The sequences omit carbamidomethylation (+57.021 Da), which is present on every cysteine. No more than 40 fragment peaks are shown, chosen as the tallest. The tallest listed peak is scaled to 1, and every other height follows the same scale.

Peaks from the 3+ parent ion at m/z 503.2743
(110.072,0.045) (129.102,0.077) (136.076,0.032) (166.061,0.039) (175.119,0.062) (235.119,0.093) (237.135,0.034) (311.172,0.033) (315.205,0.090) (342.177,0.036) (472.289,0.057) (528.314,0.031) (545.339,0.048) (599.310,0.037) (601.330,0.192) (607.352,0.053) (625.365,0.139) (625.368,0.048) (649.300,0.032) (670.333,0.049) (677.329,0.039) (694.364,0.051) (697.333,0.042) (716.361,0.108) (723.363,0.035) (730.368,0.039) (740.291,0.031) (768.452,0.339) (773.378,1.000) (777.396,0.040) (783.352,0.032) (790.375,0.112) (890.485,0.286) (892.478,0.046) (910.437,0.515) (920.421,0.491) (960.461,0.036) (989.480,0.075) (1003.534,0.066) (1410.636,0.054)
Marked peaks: {"y3 +PAK": 315.21, "y6 +AAA": 528.31, "y7 +P": 625.37, "b6": 599.31, "b7 +A": 670.33, "y1-H2O": 129.10, "y11-NH3": 892.48, "b8-H2O": 723.36}
Putative IDs:
* TTAEPVAAAAPAAAPAK - high
Modified residues: none | Bond coverage: 5 of 16 | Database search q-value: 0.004 | Protein match: Rubisco LSMT substrate-binding domain-containing protein (CHLRE_09g388500v5, A0A2K3DDP1) | Residues: 366-382 | Organism: Chlamydomonas reinhardtii | Residues whose order the peaks leave open: T1-V6, P15-K17

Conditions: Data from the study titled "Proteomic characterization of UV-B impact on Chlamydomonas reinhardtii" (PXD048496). Sample: Chlamydomonas reinhardtii. The sample: material: cells, membrane-enriched pellet; treatment: UV-B; time: 16 h; medium: High Salt Medium. The digest was prepared with trypsin. Measured on Q Exactive HF.